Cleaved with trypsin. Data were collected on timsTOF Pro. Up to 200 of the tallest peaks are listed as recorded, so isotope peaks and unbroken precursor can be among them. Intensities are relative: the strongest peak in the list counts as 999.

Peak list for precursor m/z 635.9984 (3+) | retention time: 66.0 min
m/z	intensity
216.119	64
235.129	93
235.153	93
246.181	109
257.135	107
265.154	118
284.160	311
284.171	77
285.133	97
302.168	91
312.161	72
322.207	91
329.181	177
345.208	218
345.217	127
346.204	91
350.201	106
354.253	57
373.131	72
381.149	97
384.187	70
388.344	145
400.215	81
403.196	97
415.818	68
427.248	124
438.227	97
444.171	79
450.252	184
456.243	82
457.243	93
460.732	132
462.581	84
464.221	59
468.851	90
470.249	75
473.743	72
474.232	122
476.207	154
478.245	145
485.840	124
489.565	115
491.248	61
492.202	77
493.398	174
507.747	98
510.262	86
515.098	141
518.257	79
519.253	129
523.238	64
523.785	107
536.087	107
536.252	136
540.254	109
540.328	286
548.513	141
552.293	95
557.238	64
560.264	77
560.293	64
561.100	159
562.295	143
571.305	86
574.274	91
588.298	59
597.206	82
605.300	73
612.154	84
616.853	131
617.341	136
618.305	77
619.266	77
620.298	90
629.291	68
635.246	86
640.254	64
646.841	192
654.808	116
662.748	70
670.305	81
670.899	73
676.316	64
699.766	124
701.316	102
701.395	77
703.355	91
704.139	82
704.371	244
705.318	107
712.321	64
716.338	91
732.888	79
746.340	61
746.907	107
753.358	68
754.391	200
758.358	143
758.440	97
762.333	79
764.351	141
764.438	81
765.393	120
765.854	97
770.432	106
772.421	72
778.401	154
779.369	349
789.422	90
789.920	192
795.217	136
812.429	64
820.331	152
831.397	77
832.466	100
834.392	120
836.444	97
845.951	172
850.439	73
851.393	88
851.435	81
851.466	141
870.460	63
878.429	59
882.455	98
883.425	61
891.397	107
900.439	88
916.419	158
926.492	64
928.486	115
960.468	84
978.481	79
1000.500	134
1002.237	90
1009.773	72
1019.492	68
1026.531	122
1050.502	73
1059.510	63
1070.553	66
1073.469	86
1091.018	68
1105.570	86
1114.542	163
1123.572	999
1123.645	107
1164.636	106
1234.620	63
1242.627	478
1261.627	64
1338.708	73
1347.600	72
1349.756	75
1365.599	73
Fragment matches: b3-NH3 at 312.16 | b3 at 329.18 | y3 at 345.22 | b4 at 400.22 | internal PTFG at 403.20 | internal VNYP at 474.23 | y4-NH3 at 491.25 | y10++ at 562.30 | y5-NH3 at 605.30 | y6-NH3 at 704.37 | b7-H2O at 765.39 | y7 at 778.40 | y14++ at 789.42 | y15++ at 845.95 | y9 at 1026.53 | y10-H2O at 1105.57 | y10 at 1123.57 | y11-H2O at 1242.63
Peptide candidates:
  TNIAVFHPTFGVNYPTK [high, 90%]
Formula: C90H132N22O24
Monoisotopic mass: 1904.9785 Da
Precursor mass error: -2.7 ppm
Intensity explained: 20%
Backbone bonds with an ion: 7 of 16
Precursor neutral mass: 1904.973 Da